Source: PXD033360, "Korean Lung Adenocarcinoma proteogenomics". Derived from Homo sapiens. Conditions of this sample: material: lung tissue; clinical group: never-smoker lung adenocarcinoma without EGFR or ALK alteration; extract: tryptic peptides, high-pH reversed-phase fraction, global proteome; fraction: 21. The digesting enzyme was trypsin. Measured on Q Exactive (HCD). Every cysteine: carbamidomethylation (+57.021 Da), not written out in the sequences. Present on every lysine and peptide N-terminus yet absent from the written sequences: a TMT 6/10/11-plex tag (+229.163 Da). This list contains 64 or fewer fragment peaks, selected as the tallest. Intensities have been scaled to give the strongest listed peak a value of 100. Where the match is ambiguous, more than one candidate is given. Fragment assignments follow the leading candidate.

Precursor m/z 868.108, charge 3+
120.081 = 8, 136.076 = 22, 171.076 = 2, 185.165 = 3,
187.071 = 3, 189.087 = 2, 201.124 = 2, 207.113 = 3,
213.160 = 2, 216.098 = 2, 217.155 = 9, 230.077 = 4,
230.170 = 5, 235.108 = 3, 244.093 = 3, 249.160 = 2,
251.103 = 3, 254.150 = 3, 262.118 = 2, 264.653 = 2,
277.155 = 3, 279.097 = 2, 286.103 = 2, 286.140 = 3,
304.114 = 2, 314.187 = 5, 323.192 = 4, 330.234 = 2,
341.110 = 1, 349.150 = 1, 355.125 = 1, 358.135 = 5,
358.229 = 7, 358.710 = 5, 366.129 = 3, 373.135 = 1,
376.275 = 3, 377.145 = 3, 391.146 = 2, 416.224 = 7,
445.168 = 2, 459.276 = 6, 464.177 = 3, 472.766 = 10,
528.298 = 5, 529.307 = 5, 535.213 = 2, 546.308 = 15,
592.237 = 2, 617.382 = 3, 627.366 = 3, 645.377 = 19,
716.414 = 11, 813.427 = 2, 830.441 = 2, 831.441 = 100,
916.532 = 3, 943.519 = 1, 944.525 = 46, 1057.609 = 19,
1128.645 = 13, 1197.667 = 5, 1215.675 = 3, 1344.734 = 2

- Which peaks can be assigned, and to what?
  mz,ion
217.155,y2+ +VV
358.229,b1+ +Q
459.276,b2+ +T
546.308,b3+ +S
645.377,b4+ +V
716.414,b5+ +A
831.441,b6+ +D
944.525,b7+ +L
1057.609,b8+ +L
1128.645,b9+ +A
1215.675,b10+ +S
528.298,b3-H2O+
627.366,b4-H2O+
813.427,b6-H2O+
1197.667,b10-H2O+
1344.734,b11-H2O+
617.382,a4+
916.532,a7+
171.076,int TS-H2O
185.165,int LV-CO
187.071,int AD
189.087,int TS
207.113,int SF-CO
213.160,int LV
216.098,int QS
230.077,int ND
235.108,int SF
244.093,int DQ
249.160,int YL-CO
251.103,int DY-CO
262.118,int FN
277.155,int YL
279.097,int DY
286.103,int TSD-H2O
286.140,int VAD
304.114,int TSD
349.150,int SFN
358.135,int NDQ
366.129,int SDY
377.145,int FND
391.146,int STSD
445.168,int NDQS
464.177,int SFND
120.081,Imm-F
136.076,Imm-Y
230.170,cleaved tag

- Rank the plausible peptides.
  QTSVADLLASFNDQSTSDYLVV
Est. probability: 99%

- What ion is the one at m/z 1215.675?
  mz=1215.675; ion=b10+; description=the first 10 residues (QTSVADLLAS), charge 1+

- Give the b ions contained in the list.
  b1, b2, b3, b4, b5, b6, b7, b8, b9 and b10.